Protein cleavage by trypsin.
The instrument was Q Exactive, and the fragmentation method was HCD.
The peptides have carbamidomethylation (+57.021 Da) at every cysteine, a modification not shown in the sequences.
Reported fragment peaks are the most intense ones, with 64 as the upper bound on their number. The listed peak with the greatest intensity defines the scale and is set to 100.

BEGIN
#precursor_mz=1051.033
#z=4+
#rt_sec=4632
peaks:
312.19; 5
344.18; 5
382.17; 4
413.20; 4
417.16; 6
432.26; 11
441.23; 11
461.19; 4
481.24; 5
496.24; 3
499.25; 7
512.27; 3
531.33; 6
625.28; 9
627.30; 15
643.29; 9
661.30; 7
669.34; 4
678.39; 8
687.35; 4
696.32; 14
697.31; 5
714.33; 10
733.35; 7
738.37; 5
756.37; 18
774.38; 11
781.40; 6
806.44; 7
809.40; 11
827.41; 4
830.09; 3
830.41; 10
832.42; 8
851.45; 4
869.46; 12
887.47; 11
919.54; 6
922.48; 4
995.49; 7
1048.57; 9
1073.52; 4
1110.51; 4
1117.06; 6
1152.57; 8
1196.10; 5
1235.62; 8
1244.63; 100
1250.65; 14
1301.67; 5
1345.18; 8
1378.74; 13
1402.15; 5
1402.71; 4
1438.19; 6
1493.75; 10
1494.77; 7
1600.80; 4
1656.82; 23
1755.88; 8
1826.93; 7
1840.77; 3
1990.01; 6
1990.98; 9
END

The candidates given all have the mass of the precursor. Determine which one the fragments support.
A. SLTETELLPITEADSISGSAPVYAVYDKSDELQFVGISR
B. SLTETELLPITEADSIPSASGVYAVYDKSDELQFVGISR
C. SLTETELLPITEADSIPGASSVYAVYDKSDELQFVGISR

Best fit: B

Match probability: 99%
Annotated peaks:
y4	432.26
y5	531.33
y6	678.39
y7	806.44
y8	919.54
y9	1048.57
y11	1250.65
y12	1378.74
y13	1493.75
y14	1656.82
y15	1755.88
y16	1826.93
y17	1990.01
y17²⁺	995.49
y19²⁺	1073.52
y20²⁺	1117.06
y21²⁺	1152.57
y22²⁺	1196.10
y23²⁺	1244.63
y23³⁺	830.09
b6	661.30
b7	774.38
b8	887.47
b15	1600.80
y13-H2O²⁺	738.37
y23-H2O²⁺	1235.62
b4-H2O	413.20
b6-H2O	643.29
b7-H2O	756.37
b8-H2O	869.46
int(PIT)	312.19
int(LTE)	344.18
int(TEAD)	417.16
int(PITE)	441.23
int(TETE)	461.19
int(PSASGV)	499.25
int(PITEA)	512.27
int(PITEAD)	627.30